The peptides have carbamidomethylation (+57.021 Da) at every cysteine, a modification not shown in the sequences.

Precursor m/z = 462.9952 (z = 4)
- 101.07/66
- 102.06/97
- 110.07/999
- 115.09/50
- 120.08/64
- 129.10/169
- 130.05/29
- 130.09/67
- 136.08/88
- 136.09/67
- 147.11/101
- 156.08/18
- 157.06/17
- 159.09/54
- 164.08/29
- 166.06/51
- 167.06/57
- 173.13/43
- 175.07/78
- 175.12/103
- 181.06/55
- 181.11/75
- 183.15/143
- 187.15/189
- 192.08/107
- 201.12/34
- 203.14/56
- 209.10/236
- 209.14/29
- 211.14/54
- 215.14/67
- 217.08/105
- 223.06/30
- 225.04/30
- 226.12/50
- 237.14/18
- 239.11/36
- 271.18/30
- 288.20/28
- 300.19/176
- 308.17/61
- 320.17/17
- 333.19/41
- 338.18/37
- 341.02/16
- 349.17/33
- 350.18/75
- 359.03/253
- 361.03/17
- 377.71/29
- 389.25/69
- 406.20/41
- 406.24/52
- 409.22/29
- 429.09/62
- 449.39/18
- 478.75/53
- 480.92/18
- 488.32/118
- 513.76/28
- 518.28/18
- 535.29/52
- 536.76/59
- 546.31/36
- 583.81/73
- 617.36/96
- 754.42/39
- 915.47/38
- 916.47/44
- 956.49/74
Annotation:
175.12 y1 +R
288.20 y2 +L
389.25 y3 +T
488.32 y4 +V
617.36 y5 +E
754.42 y6 +H
377.71 y6(2+)
956.49 y8 +SD
478.75 y8(2+)
535.29 y9(2+) +I
583.81 y10(2+) +P
480.92 y12(3+) +HH
209.10 b2 +AH
308.17 b3 +V
409.22 b4 +T
271.18 y2-NH3
181.11 a2
173.13 int. VT-CO
183.15 int. PI-CO
187.15 int. TL-CO
201.12 int. VT
209.14 int. HV-CO
211.14 int. PI
215.14 int. TL
237.14 int. HV
239.11 int. TH
320.17 int. HVT-H2O
338.18 int. HVT
102.06 immonium E
110.07 immonium H
Sequences that fit:
- AHVTHHPISDHEVTLR | 99%
Modifications: none; Formula: C80H125N27O24; Precursor error: +6.8 ppm; Explained intensity: 55%; Cleavages seen: 12 of 15; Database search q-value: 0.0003; Protein: Ig-like domain-containing protein (A0A3Q2HJE2); Species: Equus caballus; Neutral mass: 1847.952 Da

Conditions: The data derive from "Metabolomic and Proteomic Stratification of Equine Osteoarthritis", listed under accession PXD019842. Derived from Equus caballus. Conditions of this sample: material: synovial fluid; extract: ProteoMiner depleted. Enzyme used for proteolysis: trypsin. Measurements were performed with Q Exactive as the instrument.